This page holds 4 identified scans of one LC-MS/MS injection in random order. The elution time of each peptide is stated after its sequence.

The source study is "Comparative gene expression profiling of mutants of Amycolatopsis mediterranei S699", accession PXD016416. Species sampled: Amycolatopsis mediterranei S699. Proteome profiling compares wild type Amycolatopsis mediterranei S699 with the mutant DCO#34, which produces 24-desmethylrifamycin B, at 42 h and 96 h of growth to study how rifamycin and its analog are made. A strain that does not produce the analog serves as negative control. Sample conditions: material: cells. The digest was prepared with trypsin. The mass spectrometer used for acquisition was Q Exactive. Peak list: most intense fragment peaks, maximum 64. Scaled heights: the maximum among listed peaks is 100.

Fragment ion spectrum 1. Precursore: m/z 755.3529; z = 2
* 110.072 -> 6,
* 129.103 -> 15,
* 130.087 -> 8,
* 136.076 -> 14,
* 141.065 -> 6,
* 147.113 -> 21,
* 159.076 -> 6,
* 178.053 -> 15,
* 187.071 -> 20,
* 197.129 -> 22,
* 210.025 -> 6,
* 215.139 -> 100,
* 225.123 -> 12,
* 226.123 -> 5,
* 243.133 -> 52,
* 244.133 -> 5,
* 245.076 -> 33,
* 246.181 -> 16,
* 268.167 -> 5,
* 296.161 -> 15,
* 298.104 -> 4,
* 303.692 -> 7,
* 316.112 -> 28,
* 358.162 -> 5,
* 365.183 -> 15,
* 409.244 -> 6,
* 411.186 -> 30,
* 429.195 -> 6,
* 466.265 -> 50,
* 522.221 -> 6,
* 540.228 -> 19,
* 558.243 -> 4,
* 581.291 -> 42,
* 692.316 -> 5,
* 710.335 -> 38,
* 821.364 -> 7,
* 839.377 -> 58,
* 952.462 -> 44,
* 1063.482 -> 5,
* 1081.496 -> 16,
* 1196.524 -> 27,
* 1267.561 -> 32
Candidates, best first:
* ELADELEEN(deam)GYVK (prob. 0.99)
Annotation:
  129.103 y1-H2O+
  130.087 y1-NH3+
  136.076 imm Y
  147.113 y1+
  159.076 AD-CO internal
  187.071 AD internal
  215.139 a2+
  225.123 b2-H2O+
  243.133 b2+
  245.076 DE internal
  246.181 y2+
  296.161 b3-H2O+
  298.104 ADE-H2O internal
  316.112 ADE internal
  358.162 DEL internal
  409.244 y3+
  411.186 b4-H2O+
  429.195 b4+
  466.265 y4+
  540.228 b5-H2O+
  558.243 b5+
  581.291 y5+
  710.335 y6+
  821.364 y7-H2O+
  839.377 y7+
  952.462 y8+
  1063.482 y9-H2O+
  1081.496 y9+
  1196.524 y10+
  1267.561 y11+
Eluted at 40.5 min

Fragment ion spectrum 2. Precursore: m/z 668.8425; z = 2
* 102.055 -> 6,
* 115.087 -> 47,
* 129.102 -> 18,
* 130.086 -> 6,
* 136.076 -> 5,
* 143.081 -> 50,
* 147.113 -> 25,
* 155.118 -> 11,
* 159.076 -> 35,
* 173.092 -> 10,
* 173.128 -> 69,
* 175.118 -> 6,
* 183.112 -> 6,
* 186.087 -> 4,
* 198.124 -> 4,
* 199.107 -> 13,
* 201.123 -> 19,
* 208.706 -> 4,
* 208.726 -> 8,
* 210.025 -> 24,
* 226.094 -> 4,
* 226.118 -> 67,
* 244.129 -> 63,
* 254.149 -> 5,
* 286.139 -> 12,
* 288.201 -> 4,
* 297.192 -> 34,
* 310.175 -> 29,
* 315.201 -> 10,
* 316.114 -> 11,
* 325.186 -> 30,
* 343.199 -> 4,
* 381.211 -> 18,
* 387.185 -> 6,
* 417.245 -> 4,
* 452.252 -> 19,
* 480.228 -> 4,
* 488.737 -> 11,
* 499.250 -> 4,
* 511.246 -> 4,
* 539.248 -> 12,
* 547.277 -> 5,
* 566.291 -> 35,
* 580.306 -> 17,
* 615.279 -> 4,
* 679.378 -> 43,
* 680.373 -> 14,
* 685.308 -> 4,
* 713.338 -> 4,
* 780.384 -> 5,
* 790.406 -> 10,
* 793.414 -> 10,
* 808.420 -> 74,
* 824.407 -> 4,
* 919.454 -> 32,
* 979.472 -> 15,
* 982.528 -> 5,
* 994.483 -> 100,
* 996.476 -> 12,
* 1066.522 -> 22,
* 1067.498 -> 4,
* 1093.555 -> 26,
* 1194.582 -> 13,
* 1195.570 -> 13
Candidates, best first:
* AATVE(cam)EINAAYK (prob. 0.90)
Annotation:
  102.055 imm E
  115.087 a2+
  129.102 y1-H2O+
  130.086 y1-NH3+
  136.076 imm Y
  143.081 b2+
  147.113 y1+
  173.092 AT internal
  173.128 TV-CO internal
  183.112 TV-H2O internal
  186.087 NA internal
  201.123 TV internal
  226.118 b3-H2O+
  244.129 b3+
  286.139 VE(cam) internal
  310.175 y2+
  315.201 a4+
  316.114 E(cam)E internal
  325.186 b4-H2O+
  343.199 b4+
  381.211 y3+
  387.185 TVE(cam) internal
  452.252 y4+
  488.737 y8-H2O++
  511.246 b5-H2O+
  547.277 y9++
  566.291 y5+
  679.378 y6+
  790.406 y7-H2O+
  808.420 y7+
  994.483 y8+
  1093.555 y9+
  1194.582 y10+
Eluted at 39.2 min

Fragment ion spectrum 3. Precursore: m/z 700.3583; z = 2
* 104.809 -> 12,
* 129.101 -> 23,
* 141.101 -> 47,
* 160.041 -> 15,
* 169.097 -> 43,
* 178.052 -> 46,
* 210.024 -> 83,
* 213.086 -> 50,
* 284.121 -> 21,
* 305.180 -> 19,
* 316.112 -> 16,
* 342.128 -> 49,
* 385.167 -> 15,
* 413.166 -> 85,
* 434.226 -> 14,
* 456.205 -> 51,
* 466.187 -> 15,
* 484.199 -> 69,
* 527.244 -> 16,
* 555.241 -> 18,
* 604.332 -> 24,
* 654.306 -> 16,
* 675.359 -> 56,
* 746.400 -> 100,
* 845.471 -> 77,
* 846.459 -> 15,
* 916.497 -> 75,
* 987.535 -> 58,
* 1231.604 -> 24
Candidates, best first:
* APDEAAVAAGLEASK (prob. 0.99)
Annotation:
  129.101 y1-H2O+
  141.101 a2+
  169.097 b2+
  213.086 PD internal
  284.121 b3+
  305.180 y3+
  316.112 DEA internal
  342.128 PDE internal
  385.167 a4+
  413.166 b4+
  434.226 y4+
  456.205 a5+
  466.187 b5-H2O+
  484.199 b5+
  527.244 a6+
  555.241 b6+
  604.332 y6+
  654.306 b7+
  675.359 y7+
  746.400 y8+
  845.471 y9+
  916.497 y10+
  987.535 y11+
  1231.604 y13+
Eluted at 37.2 min

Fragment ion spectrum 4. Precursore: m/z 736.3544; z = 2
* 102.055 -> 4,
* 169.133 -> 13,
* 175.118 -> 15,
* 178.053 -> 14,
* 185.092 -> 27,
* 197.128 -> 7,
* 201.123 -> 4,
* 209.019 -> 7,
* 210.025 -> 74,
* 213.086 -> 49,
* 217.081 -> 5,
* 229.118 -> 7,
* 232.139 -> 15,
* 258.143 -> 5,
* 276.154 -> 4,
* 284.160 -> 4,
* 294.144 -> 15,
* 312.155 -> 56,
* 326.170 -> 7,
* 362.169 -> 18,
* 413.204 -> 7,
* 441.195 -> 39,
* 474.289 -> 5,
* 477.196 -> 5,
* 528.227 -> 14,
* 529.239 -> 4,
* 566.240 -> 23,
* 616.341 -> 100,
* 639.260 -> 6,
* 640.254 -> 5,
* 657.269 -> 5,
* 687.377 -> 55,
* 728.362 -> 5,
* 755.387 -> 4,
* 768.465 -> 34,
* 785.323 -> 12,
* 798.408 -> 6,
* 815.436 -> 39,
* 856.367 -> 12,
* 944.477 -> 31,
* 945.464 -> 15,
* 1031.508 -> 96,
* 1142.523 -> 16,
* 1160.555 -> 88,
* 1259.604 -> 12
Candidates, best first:
* DPVESEQAPSSLGR (prob. 0.99)
Annotation:
  102.055 imm E
  169.133 PV-CO internal
  175.118 y1+
  185.092 a2+
  197.128 PV internal
  201.123 SL internal
  213.086 b2+
  217.081 ES internal
  229.118 VE internal
  232.139 y2+
  258.143 SLG internal
  284.160 a3+
  294.144 b3-H2O+
  312.155 b3+
  326.170 PVE internal
  413.204 a4+
  441.195 b4+
  528.227 b5+
  616.341 y6+
  639.260 b6-H2O+
  657.269 b6+
  687.377 y7+
  785.323 b7+
  798.408 y8-NH3+
  815.436 y8+
  856.367 b8+
  944.477 y9+
  1031.508 y10+
  1160.555 y11+
Eluted at 34.9 min